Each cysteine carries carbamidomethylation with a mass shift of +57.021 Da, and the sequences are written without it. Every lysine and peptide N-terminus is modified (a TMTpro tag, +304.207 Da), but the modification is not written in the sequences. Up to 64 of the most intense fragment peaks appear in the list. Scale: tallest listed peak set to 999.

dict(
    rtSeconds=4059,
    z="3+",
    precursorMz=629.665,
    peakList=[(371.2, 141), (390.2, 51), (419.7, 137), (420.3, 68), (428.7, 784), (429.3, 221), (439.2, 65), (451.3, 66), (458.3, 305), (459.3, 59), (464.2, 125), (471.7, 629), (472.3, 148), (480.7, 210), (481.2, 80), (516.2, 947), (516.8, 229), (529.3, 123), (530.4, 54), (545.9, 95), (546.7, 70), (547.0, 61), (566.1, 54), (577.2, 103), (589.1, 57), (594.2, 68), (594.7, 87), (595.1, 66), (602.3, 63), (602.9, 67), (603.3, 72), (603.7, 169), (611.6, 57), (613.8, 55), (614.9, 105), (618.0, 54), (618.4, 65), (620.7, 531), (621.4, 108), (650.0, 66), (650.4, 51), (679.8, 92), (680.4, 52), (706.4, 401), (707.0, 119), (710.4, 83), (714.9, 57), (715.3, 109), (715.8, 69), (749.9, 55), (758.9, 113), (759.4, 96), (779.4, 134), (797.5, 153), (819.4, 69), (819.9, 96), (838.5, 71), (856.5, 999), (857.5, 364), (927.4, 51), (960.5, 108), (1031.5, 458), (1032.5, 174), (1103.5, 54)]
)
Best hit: EYLSYAPETASPVR (prob. 0.99)
Chemical formula: C79[13C]7H132N18[15N]2O27
Calculated monoisotopic mass: 1885.9746 Da
Protein: Desferrioxamine E biosynthesis protein DesD, Siderophore synthetase superfamily, group C, Siderophore synthetase component, ligase (KY5_2924, A0A291Q8I5)
Protein positions: 167-180
Organism: Streptomyces formicae
Order not fixed by the main ion series: E1-L3, E8-T9, P12-R14
Interpreted peaks:
371.2	y3
419.7	y8-H2O²⁺
428.7	y8²⁺
458.3	y4
459.3	y4+i
464.2	y9²⁺
480.7	b5²⁺
529.3	y5
530.4	y5+i
545.9	y10²⁺
620.7	b8-H2O²⁺
679.8	b9²⁺
706.4	b10-H2O²⁺
710.4	b3
715.3	b10²⁺
749.9	b11-H2O²⁺
758.9	b11²⁺
759.4	y7
779.4	b4-H2O
797.5	b4
838.5	y8-H2O
856.5	y8
857.5	y8+i
927.4	y9
960.5	b5
1031.5	b6
1032.5	b6+i

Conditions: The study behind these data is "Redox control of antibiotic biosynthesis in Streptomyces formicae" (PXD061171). Sample organism: Streptomyces formicae. Sample details: material: whole-cell biomass; medium: SFM agar; time: 5 days growth. The digest was prepared with trypsin. Fragmentation by CID; spectra measured on Orbitrap Eclipse. Fragment tolerance: 0.5 m/z.